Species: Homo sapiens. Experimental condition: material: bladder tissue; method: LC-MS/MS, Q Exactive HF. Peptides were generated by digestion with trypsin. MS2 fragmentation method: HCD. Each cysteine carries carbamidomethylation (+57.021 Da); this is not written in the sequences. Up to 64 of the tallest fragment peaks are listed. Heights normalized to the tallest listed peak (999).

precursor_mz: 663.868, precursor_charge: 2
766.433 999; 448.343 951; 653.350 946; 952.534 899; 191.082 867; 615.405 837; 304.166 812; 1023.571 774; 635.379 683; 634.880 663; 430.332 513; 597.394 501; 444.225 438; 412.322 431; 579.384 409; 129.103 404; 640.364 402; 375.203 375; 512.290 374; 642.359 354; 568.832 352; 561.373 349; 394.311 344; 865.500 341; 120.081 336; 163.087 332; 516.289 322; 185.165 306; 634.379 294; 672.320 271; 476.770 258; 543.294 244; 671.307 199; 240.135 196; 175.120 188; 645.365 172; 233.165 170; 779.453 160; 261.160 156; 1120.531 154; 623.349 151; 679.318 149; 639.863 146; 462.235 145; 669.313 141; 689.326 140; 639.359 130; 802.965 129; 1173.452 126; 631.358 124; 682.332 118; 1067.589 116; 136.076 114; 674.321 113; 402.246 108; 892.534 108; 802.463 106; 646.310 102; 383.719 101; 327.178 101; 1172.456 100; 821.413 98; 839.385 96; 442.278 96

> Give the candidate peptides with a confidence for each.
1. [Carbamyl]-FLASVLHNGLGR - very strong

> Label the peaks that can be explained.
766.433: y7
653.350: y6
952.534: y9
191.082: b1
304.166: b2
1023.571: y10
444.225: b4-H2O
375.203: b3
512.290: y10 2+
568.832: y11 2+
865.500: y8
120.081: imm. F
163.087: a1
516.289: y5
476.770: y9 2+
543.294: b5-H2O
175.120: y1
462.235: b4
402.246: y4
383.719: y7 2+
327.178: y6 2+

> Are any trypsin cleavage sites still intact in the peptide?
Missed sites: 0.